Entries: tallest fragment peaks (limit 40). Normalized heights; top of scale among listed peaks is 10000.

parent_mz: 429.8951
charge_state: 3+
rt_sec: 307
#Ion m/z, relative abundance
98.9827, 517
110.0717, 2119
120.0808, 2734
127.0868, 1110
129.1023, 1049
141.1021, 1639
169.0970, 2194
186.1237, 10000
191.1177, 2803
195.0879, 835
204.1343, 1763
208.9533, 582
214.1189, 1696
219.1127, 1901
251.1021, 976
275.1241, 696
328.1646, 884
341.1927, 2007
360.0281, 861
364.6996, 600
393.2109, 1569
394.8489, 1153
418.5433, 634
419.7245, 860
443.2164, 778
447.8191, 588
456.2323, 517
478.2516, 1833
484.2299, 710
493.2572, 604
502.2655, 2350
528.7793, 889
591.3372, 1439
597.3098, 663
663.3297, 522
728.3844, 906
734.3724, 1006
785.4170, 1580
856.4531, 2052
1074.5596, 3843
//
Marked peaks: 204.1343 -> y2+, 341.1927 -> y3+, 478.2516 -> y4+, 591.3372 -> y5+, 364.6996 -> y6++, 785.4170 -> y7+, 393.2109 -> y7++, 856.4531 -> y8+, 502.2655 -> y9++, 1074.5596 -> y10+, 214.1189 -> b2+, 129.1023 -> y1-H2O+, 186.1237 -> a2+, 191.1177 -> internal AF-CO, 195.0879 -> internal GH, 219.1127 -> internal AF, 275.1241 -> internal HH, 110.0717 -> H immonium, 120.0808 -> F immonium
Top candidate: NVAFAGHLHHGK (99%)
PTMs: none; Intensity explained: 70%; Protein match: Tr-type G domain-containing protein (SMACR_05788, A0A8S8ZHF0); Residues: 135-146; Species: Sordaria macrospora

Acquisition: The sample was obtained from Sordaria macrospora. The digest was prepared with trypsin.